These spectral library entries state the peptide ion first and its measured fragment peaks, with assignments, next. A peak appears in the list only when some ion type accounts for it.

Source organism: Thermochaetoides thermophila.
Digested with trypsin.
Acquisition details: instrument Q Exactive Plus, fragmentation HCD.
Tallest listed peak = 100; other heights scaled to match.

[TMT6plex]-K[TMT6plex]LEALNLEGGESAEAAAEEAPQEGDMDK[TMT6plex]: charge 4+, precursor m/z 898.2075
```
1148.544=100 "y8"
950.524=63 "b14++"
685.426=57 "b8++"
806.969=55 "b11++"
986.043=45 "b15++"
850.484=41 "b12++"
574.775=41 "y8++"
794.391=33 "y5"
1021.561=31 "b16++"
886.003=30 "b13++"
841.479=30 "b12-H2O++"
923.433=28 "y6"
376.275=26 "y1"
742.448=23 "b10++"
876.997=21 "b13-H2O++"
622.342=21 "y3"
201.087=19 "EA internal"
713.936=18 "b9++"
226.118=18 "PQ internal"
620.904=18 "b7++"
1219.582=15 "y9"
564.362=14 "b6++"
491.302=13 "y2"
1057.081=12 "b17++"
1186.124=10 "b19++"
1121.600=10 "b18++"
355.160=9 "PQE internal"
330.129=9 "AEE internal"
272.123=8 "AEA internal"
737.370=8 "y4"
230.170=8 "whole tag"
259.092=7 "EE internal"
288.118=7 "ESA internal"
1034.466=7 "y7-NH3"
610.294=7 "y9++"
566.264=7 "y8-NH3++"
1051.492=6 "y7"
1348.623=6 "y10"
1369.846=6 "b8"
941.518=6 "b14-H2O++"
527.209=5 "PQEGD internal"
1127.717=5 "b6"
1013.675=5 "b5"
905.423=5 "y6-H2O"
115.086=4 "AA-CO internal"
143.081=4 "AA internal"
1130.536=4 "y8-H2O"
977.036=4 "b15-H2O++"
1240.801=4 "b7"
797.963=4 "b11-H2O++"
241.082=4 "EE-H2O internal"
401.165=4 "AAEE internal"
173.092=4 "EA-CO internal"
312.119=3 "AEE-H2O internal"
102.055=3 "imm(E)"
159.076=3 "SA internal"
507.341=3 "b5++"
343.160=3 "AEAA internal"
900.591=3 "b4"
244.092=3 "EGG internal"
517.244=3 "y7-H2O++"
1012.558=3 "b16-H2O++"
198.124=3 "PQ-CO internal"
829.552=3 "b3"
1477.666=3 "y11"
412.181=2 "PQEG internal"
```
Conf.: secure

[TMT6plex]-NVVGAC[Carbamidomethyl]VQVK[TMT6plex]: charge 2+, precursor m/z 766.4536
```
990.558=100 "y7"
443.280=83 "b2"
230.170=80 "whole tag"
376.275=73 "y1"
1089.626=68 "y8"
542.349=65 "b3"
757.943=61 "precursor-NH3++"
344.212=60 "b1"
1057.565=43 "b8"
603.401=37 "y3"
475.343=36 "y2"
415.285=34 "a2"
1156.632=33 "b9"
862.500=31 "y5"
830.438=31 "b6"
1188.693=29 "y9"
929.505=28 "b7"
670.409=28 "b5"
599.370=25 "b4"
933.538=22 "y6"
757.449=17 "precursor-H2O++"
702.469=16 "y4"
802.443=7 "a6"
642.414=6 "a5"
316.217=6 "a1"
514.354=6 "a3"
1029.573=6 "a8"
586.376=5 "y3-NH3"
901.513=5 "a7"
388.164=5 "C[Carbamidomethyl]VQ internal"
1128.635=4 "a9"
973.529=3 "y7-NH3"
1072.601=3 "y8-NH3"
289.096=2 "GAC[Carbamidomethyl] internal"
```
Conf.: secure

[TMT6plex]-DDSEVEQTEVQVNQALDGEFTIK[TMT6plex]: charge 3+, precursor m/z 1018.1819
```
376.274=100 "y1"
775.365=99 "b5"
923.539=92 "y6"
904.408=85 "b6"
1038.566=83 "y7"
1151.647=72 "y8"
737.474=66 "y4"
1262.555=63 "b9"
1032.465=59 "b7"
590.406=57 "y3"
676.297=56 "b4"
1361.620=55 "b10"
1222.684=46 "y9"
489.358=43 "y2"
1489.680=35 "b11"
230.169=33 "whole tag"
1133.513=27 "b8"
1464.788=22 "y11"
460.223=22 "b2"
243.108=22 "NQ internal"
1244.539=17 "b9-H2O"
228.133=16 "VQ internal"
866.513=14 "y5"
342.176=13 "QVN internal"
314.146=13 "NQA internal"
102.054=12 "imm(E)"
1115.502=12 "b8-H2O"
1588.748=11 "b12"
213.086=10 "TE-H2O internal"
231.096=10 "TE internal"
101.070=10 "imm(Q)"
1350.737=9 "y10"
747.371=9 "a5"
200.139=9 "VQ-CO internal"
1234.565=9 "a9"
1563.846=8 "y12"
905.527=8 "y6-H2O"
1546.826=8 "y12-NH3"
120.080=7 "imm(F)"
757.357=7 "b5-H2O"
357.176=6 "VEQ internal"
458.225=6 "VEQT internal"
258.107=6 "EQ internal"
1702.805=6 "b13"
240.097=6 "EQ-H2O internal"
```
Conf.: secure

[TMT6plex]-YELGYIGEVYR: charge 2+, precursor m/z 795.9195
```
230.169=100 "whole tag"
522.275=61 "b2"
175.119=60 "y1"
1154.588=59 "b8"
855.441=53 "b5"
1069.566=49 "y9"
956.487=47 "y8"
1198.604=46 "y10"
136.075=43 "imm(Y)"
437.250=30 "y3"
692.383=28 "b4"
393.232=26 "b1"
1025.554=23 "b7"
321.154=20 "y2-NH3"
1253.660=18 "b9"
736.391=17 "y6"
635.359=17 "b3"
968.536=14 "b6"
365.237=13 "a1"
827.443=12 "a5"
102.054=12 "imm(E)"
1126.595=11 "a8"
```
Conf.: secure